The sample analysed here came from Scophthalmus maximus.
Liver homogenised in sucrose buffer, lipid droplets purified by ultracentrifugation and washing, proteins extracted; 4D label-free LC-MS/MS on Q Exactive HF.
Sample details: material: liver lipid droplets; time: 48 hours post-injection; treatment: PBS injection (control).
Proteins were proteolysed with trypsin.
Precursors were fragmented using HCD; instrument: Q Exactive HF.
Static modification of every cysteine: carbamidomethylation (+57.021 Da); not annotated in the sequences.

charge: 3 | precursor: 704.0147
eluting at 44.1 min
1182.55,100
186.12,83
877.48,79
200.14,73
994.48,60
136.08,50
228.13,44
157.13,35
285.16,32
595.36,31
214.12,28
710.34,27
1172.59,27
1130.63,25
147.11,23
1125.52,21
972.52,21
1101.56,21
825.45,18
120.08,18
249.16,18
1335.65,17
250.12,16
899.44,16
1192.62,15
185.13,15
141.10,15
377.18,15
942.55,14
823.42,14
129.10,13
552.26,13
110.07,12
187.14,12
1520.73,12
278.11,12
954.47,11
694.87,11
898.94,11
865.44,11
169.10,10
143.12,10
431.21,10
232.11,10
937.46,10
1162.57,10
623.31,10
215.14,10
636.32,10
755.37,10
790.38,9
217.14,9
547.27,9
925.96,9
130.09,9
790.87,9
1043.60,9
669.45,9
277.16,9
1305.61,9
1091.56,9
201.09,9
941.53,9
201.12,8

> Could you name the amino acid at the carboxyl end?
Lysine (K)

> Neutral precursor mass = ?
A neutral mass of 2109.022 Da follows from (m/z − 1.00728) × 3.

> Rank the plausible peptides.
NVNYVNAYAEFTEPHTIK
Match probability: 98%

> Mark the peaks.
110.07: imm H | 120.08: imm F | 129.10: y1-H2O | 130.09: y1-NH3 | 136.08: imm Y | 147.11: y1 | 186.12: a2 | 214.12: b2 | 285.16: internal VNA | 377.18: internal VNY | 595.36: y5 | 825.45: y7 | 972.52: y8 | 1101.56: y9 | 1172.59: y10 | 1335.65: y11 | 1520.73: y13